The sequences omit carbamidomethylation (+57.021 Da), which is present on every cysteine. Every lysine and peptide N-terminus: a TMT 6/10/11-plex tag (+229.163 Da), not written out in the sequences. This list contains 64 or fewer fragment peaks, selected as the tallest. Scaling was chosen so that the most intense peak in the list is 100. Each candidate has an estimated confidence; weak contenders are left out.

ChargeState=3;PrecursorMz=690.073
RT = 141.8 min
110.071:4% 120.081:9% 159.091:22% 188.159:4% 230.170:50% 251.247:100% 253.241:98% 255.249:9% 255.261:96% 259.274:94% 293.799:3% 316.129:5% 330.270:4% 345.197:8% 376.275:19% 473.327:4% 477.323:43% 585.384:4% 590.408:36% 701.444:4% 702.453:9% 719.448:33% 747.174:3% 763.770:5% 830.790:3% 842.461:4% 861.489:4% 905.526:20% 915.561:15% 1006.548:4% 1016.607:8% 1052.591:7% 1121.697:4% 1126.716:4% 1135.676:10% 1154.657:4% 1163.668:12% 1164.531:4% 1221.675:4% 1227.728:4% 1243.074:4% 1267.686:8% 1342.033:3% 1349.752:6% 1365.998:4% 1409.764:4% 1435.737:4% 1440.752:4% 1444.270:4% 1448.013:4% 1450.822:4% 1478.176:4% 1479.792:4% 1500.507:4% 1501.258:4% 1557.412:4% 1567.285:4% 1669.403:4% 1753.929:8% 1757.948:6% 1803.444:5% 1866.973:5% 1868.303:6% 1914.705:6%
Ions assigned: 120.081 imm. F, 159.091 imm. W, 230.170 cleaved tag, 345.197 b(1), 376.275 y(1), 477.323 y(2), 590.408 y(3), 701.444 y(4)-H2O, 702.453 b(2), 719.448 y(4), 905.526 y(5), 915.561 b(4), 1016.607 b(5), 1052.591 y(6), 1163.668 b(6), 1267.686 y(8), 1349.752 b(7)
Putative peptide: DKVNTFWEITK, probability 99%
Modifications: only the fixed ones; Formula: C88[13C]12H157N18[15N]3O25; Neutral mass: 2067.197 Da; Residues whose order the peaks leave open: none

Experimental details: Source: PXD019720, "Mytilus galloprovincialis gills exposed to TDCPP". Source species: Mytilus galloprovincialis. Recorded for this sample: run type: fraction series; material: gills; mixed conditions: control, solvent control (acetone) and TDCPP 10 µg/L at 7 and 28 days; extract: high pH reversed-phase peptide fraction; fraction: fraction 7. Peptides were generated by digestion with trypsin. Instrument used: LTQ Orbitrap Elite.